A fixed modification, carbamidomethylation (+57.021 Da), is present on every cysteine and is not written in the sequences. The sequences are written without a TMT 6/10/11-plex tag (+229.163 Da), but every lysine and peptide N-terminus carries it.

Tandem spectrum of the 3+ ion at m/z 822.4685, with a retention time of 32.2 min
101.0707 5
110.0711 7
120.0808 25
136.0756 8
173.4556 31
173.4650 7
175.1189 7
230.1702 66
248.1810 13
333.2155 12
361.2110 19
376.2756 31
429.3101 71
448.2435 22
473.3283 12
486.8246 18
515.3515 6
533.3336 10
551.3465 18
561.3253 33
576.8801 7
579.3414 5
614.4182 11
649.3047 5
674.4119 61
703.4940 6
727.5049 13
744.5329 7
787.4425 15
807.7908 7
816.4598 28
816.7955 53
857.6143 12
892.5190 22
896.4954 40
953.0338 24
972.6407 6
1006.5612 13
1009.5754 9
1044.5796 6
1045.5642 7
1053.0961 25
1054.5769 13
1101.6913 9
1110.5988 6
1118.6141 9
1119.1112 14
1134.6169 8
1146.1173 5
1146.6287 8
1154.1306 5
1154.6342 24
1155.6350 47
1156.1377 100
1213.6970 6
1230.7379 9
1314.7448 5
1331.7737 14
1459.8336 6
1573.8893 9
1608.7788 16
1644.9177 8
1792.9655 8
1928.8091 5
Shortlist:
  MSLIFANQTEEDILVRK	secure
Calculated monoisotopic mass: 2464.3765 Da; Bonds covered: 14 of 16; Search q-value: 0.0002; Organism: Homo sapiens; Residues the ladder does not order: L14-R16
What each peak is:
m/z 101.0707: Q immonium
m/z 120.0808: F immonium
m/z 230.1702: tag ion
m/z 333.2155: a1
m/z 361.2110: b1
m/z 376.2756: y1
m/z 429.3101: y5++
m/z 448.2435: b2
m/z 486.8246: y6++
m/z 515.3515: y2-NH3
m/z 533.3336: a3
m/z 551.3465: y7++
m/z 561.3253: b3
m/z 614.4182: y3-NH3
m/z 674.4119: b4
m/z 727.5049: y4-NH3
m/z 744.5329: y4
m/z 787.4425: y11++
m/z 816.4598: precursor-H2O+++
m/z 816.7955: precursor-NH3+++
m/z 857.6143: y5
m/z 892.5190: b6
m/z 896.4954: y13++
m/z 953.0338: y14++
m/z 972.6407: y6
m/z 1006.5612: b7
m/z 1009.5754: y15++
m/z 1044.5796: y16-NH3++
m/z 1045.5642: b16++
m/z 1053.0961: y16++
m/z 1101.6913: y7
m/z 1134.6169: b8
m/z 1213.6970: y8-NH3
m/z 1230.7379: y8
m/z 1314.7448: y9-NH3
m/z 1331.7737: y9
m/z 1459.8336: y10
m/z 1573.8893: y11
m/z 1608.7788: b12
m/z 1644.9177: y12

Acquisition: The specimen is from Homo sapiens. Conditions of this sample: material: sperm from semen; clinical group: normal. Peptides were generated by digestion with trypsin. Spectra were acquired by HCD fragmentation; the instrument was Orbitrap Fusion.